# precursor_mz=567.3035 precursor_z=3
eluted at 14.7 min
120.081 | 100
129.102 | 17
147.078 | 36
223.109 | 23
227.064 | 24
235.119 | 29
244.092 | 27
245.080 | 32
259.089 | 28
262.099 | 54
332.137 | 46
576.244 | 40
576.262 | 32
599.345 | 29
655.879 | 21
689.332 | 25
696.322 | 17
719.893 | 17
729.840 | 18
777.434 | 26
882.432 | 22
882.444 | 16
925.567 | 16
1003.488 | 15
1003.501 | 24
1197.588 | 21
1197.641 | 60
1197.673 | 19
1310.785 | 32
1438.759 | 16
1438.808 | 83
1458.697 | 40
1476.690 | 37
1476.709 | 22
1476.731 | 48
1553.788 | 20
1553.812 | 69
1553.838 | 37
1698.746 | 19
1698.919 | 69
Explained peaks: y1 = 147.078 | y2 = 262.099 | b10 = 1197.641 | b10++ = 599.345 | b11 = 1310.785 | b11++ = 655.879 | b12 = 1438.808 | b12++ = 719.893 | b13 = 1553.812 | b13++ = 777.434 | y2-H2O = 244.092 | y2-NH3 = 245.080 | y13-H2O = 1553.788 | b2-H2O++ = 120.081
Shortlist:
1. KQVKIDQIEDLQDQ - fairly confident, 90%
Mods: none
Molecular formula: C72H122N20O27
Theoretical neutral mass: 1698.8788 Da
Precursor error: +5.8 ppm
Explained intensity: 46%
Bonds covered: 4 of 13
Species: Homo sapiens
Observed mass: 1698.889 Da

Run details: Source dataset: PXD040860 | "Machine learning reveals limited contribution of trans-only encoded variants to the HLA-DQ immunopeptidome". This sample is of Homo sapiens origin. Recorded for this sample: run type: fraction series; strain: IHW09063; material: HLA-homozygous B lymphoblastoid cells; medium: RPMI with 15% fetal bovine serum and sodium pyruvate; extract: HLA-DQ-bound peptides (SPVL3 antibody affinity eluate); fraction: RP-HPLC fraction 19. Prep note: protease digestion skipped. Tandem mass spectra were obtained on TripleTOF 5600.